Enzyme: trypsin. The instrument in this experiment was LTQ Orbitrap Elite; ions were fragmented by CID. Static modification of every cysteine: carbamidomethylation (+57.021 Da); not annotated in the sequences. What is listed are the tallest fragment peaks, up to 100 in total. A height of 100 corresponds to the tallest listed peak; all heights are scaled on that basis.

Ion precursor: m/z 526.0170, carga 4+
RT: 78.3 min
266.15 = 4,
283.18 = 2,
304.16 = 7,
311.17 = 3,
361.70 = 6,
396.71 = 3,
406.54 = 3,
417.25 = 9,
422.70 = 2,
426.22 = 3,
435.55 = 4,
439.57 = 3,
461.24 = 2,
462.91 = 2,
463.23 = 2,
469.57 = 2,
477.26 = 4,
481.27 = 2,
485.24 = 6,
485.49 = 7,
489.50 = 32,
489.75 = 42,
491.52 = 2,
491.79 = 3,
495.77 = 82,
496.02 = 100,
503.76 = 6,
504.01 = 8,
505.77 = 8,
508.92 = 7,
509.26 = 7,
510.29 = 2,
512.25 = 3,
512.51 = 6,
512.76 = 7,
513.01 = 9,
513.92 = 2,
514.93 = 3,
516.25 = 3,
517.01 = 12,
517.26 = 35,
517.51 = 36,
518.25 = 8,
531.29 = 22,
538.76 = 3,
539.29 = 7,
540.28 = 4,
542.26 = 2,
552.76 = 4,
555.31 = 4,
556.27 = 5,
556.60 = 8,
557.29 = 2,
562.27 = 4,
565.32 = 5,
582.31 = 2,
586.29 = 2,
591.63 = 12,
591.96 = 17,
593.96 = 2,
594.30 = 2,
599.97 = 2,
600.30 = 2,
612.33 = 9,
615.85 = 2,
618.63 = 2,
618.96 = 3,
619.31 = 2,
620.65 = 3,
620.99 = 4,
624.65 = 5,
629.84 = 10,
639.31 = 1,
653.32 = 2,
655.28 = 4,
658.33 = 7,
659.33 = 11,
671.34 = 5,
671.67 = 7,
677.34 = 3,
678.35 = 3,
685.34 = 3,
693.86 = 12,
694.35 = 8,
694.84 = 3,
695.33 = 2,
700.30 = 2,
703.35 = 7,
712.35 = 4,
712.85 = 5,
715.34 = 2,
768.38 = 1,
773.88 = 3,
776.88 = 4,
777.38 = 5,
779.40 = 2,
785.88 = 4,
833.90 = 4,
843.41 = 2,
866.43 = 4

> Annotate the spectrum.
y4	531.29
y15+++ 13C	591.96
y15+++	591.63
y3	417.25
b14-H2O++	703.35
y2	304.16
y17+++	658.33
y16+++	624.65
y12-H2O++	712.85
b15-NH3++	777.38
b15++	785.88
b15-H2O++	776.88
y4++	266.15
b11-H2O++	552.76
b16+++	562.27
b14++	712.35
y7	866.43
b16-H2O++	833.90
y5	678.35
y18+++	677.34
b4-H2O	311.17
b17+++ 13C	600.30
y6	779.40
y14++	843.41
b17+++	599.97

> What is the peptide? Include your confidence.
AGTVSSRDNPHLSTFNLER, probability 0.99

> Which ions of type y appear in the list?
y2, y3, y4, y5, y6, y7, y14, y15, y16, y17 and y18.

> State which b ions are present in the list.
b14, b15, b16 and b17.

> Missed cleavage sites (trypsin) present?
Number missed: 1, directly after R7.